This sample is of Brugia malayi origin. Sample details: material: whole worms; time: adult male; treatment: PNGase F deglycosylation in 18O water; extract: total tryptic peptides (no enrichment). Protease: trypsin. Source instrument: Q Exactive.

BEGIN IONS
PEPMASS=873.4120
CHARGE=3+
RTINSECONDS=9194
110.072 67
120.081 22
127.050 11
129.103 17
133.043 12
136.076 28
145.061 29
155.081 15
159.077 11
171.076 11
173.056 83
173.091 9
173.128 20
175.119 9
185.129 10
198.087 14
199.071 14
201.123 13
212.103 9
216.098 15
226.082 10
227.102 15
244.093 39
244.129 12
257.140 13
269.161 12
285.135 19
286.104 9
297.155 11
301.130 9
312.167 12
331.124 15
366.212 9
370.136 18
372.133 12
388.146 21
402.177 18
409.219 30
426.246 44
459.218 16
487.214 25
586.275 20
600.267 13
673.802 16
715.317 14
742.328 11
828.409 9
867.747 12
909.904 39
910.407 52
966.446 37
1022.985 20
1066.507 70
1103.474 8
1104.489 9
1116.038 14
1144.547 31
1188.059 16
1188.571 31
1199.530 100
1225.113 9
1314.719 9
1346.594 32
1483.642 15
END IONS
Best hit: DGASGVSLLATYHFPGGC(cam)IEC(cam)PPGR [99%]
Chemical formula: C113H172N32O36S2; Error: +3.4 ppm; Intensity explained: 88%; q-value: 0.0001; Residues the ladder does not order: D1-G2, A10-Y12, P15-C18, P22-G24
Labelled peaks: {"110.072": "imm. H", "120.081": "imm. F", "133.043": "imm. C(cam)", "136.076": "imm. Y", "145.061": "a(2)", "155.081": "int. PG", "159.077": "int. AS", "173.056": "b(2)", "173.091": "int. AT", "173.128": "int. SL-CO", "175.119": "y(1)", "185.129": "int. LA", "201.123": "int. SL", "212.103": "int. PGG", "216.098": "a(3)", "226.082": "b(3)-H2O", "244.093": "b(3)", "244.129": "int. SGV", "257.140": "int. HF-CO", "285.135": "int. HF", "301.130": "int. YH", "312.167": "y(3)-NH3", "331.124": "b(4)", "370.136": "b(5)-H2O", "372.133": "int. PGGC(cam)", "388.146": "b(5)", "402.177": "int. TYH", "409.219": "y(4)-NH3", "426.246": "y(4)", "459.218": "a(6)", "487.214": "b(6)", "586.275": "y(5)", "600.267": "y(11)++", "673.802": "y(12)++", "715.317": "y(6)", "742.328": "y(13)++", "828.409": "y(7)", "909.904": "y(16)++", "910.407": "y(16)++ isotope", "966.446": "y(17)++", "1022.985": "y(18)++", "1066.507": "y(19)++", "1116.038": "y(20)++", "1144.547": "y(21)++", "1188.059": "y(22)++", "1188.571": "y(22)++ isotope", "1199.530": "y(11)", "1346.594": "y(12)", "1483.642": "y(13)"}